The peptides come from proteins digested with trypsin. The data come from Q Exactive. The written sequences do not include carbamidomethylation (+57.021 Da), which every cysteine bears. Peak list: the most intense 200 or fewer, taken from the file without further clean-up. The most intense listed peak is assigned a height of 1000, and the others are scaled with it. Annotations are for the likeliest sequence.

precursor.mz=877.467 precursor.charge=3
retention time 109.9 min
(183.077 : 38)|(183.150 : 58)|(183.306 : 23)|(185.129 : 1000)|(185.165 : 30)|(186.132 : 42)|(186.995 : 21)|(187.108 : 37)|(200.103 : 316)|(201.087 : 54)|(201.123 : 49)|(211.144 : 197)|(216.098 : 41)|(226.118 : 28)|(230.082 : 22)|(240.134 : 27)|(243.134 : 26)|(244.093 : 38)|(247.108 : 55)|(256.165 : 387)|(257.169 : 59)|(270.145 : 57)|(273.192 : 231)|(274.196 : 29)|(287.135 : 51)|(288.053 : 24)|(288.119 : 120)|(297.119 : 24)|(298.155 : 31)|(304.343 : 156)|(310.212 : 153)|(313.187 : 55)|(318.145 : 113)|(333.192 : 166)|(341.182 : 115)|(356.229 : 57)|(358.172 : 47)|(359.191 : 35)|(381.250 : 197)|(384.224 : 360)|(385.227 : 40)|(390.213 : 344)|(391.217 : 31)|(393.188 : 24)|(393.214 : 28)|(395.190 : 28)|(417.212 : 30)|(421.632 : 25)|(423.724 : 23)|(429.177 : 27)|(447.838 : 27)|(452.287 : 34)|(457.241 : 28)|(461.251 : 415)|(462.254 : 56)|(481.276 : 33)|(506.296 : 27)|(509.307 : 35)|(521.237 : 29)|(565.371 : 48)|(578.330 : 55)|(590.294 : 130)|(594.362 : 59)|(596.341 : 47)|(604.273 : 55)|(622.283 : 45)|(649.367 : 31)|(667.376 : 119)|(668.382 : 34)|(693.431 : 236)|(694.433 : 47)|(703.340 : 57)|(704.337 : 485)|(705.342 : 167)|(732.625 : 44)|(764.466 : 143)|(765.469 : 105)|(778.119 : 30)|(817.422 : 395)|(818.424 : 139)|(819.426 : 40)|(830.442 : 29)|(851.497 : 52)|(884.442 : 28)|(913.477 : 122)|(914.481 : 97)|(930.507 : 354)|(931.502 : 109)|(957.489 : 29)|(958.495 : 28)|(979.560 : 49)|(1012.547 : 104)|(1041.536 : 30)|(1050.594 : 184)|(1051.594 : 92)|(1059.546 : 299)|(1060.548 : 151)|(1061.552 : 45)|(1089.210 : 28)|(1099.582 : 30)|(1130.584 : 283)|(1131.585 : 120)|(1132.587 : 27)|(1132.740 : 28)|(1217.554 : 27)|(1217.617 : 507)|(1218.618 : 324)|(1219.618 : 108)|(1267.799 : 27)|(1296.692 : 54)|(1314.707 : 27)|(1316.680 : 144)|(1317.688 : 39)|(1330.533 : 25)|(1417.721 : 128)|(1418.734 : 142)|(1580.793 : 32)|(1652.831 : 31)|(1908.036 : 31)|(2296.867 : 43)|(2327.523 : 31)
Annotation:
333.19: y2 +WK
390.21: y3 +G
461.25: y4 +A
590.29: y5 +E
704.34: y6 +N
817.42: y7 +L
930.51: y8 +I
1059.55: y9 +E
1130.58: y10 +A
1217.62: y11 +S
1316.68: y12 +V
1417.72: y13 +T
1580.79: y14 +Y
185.13: b2 +AL
256.17: b3 +A
384.22: b4 +Q
481.28: b5 +P
594.36: b6 +I
693.43: b7 +V
764.47: b8 +A
851.50: b9 +S
979.56: b10 +Q
1050.59: b11 +A
1314.71: b13 +YT
287.14: y5-NH3++
913.48: y8-NH3
457.24: y8-NH3++
1041.54: y9-H2O
1296.69: b13-H2O
356.23: a4
183.08: int(AE-H2O)
183.15: int(PI-CO)
187.11: int(VS)
200.10: int(AQ)
201.09: int(AE)
201.12: int(TV)
211.14: int(PI)
216.10: int(SQ)
226.12: int(QP)
243.13: int(EI)
244.09: int(NE)
288.12: int(SAE)
310.21: int(PIV)
313.19: int(LAQ)
358.17: int(ASQA)
359.19: int(TVSA)
381.25: int(PIVA)
596.34: int(PIVASQ)
186.13: b2 iso1
257.17: b3 iso1
385.23: b4 iso1
391.22: y3 iso1
462.25: y4 iso1
694.43: b7 iso1
705.34: y6 iso1
765.47: b8 iso1
818.42: y7 iso1
819.43: y7 iso2
914.48: y8-NH3 iso1
931.50: y8 iso1
1051.59: b11 iso1
1060.55: y9 iso1
1061.55: y9 iso2
1131.59: y10 iso1
1132.59: y10 iso2
1218.62: y11 iso1
1219.62: y11 iso2
1317.69: y12 iso1
1418.73: y13 iso1
Candidate sequences:
* ALAQPIVASQAYTVSAEILNEAGWK	very strong, 99%
Modifications: none; Chemical formula: C119H188N30O37; Monoisotopic mass: 2629.3752 Da; Explained intensity: 81%; Cleavages seen: 22 of 24; Precursor neutral mass: 2629.379 Da; Order not fixed by the main ion series: A1-L2, W24-K25